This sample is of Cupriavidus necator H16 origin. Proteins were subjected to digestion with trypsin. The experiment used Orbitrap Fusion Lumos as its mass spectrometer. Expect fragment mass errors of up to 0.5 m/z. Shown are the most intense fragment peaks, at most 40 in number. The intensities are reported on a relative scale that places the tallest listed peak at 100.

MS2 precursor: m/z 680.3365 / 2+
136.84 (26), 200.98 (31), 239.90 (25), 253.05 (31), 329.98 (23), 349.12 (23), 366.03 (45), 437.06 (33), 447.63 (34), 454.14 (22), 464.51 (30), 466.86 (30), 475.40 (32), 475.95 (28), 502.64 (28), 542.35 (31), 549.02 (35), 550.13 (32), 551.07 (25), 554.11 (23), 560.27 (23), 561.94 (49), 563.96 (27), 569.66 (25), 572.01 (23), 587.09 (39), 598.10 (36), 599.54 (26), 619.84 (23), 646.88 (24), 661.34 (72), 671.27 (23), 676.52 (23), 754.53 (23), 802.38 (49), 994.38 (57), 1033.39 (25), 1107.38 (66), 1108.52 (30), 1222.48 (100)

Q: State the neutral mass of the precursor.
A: 1358.658 Da, where the mass equals 2 times (m/z − 1.00728).

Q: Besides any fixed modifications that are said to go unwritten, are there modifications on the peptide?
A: None.

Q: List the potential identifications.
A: HDLAFDTISNAR
Match confidence: firm, 99%
Runners-up: n/a

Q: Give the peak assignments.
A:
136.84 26 ?
200.98 31 ?
239.90 25 ?
253.05 31 b2
329.98 23 ?
349.12 23 ?
366.03 45 b3
437.06 33 b4
447.63 34 ?
454.14 22 ?
464.51 30 ?
466.86 30 ?
475.40 32 ?
475.95 28 ?
502.64 28 ?
542.35 31 ?
549.02 35 ?
550.13 32 ?
551.07 25 ?
554.11 23 y10++
560.27 23 y5
561.94 49 ?
563.96 27 ?
569.66 25 ?
572.01 23 ?
587.09 39 ?
598.10 36 ?
599.54 26 ?
619.84 23 ?
646.88 24 ?
661.34 72 y6
671.27 23 precursor-H2O++
676.52 23 ?
754.53 23 ?
802.38 49 ?
994.38 57 y9
1033.39 25 ?
1107.38 66 y10
1108.52 30 y10 isotope
1222.48 100 y11